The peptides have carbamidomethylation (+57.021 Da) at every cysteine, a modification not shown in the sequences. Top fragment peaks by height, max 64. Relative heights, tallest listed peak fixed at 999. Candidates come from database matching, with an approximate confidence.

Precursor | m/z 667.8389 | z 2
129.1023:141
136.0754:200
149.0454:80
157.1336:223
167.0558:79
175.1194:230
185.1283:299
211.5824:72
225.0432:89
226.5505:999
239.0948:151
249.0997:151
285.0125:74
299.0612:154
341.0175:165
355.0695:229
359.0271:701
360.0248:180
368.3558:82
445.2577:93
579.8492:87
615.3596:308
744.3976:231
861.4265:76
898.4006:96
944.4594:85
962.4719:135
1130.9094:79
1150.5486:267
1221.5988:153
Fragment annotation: 175.1194 is y1 +R, 445.2577 is y4 +QAA, 615.3596 is y6 +GI, 744.3976 is y7 +E, 962.4719 is y8 +W[Dioxidation], 1150.5486 is y10 +ST, 1221.5988 is y11 +A, 185.1283 is b2 +IA, 944.4594 is y8-18, 157.1336 is a2
Suggested sequence: IASTW[Dioxidation]EGIQAAR 90%
Mass error: +0.5 ppm
Explained intensity: 34%
Bonds covered: 7 of 11
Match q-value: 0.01
Neutral mass: 1333.663 Da
Residues the ladder does not order: S3-T4, G7-I8, Q9-A11

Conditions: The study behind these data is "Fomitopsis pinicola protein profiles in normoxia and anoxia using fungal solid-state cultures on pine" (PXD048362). The biological source of the sample is Fomitopsis pinicola. Protein cleavage by trypsin. Spectra from Orbitrap Exploris 480.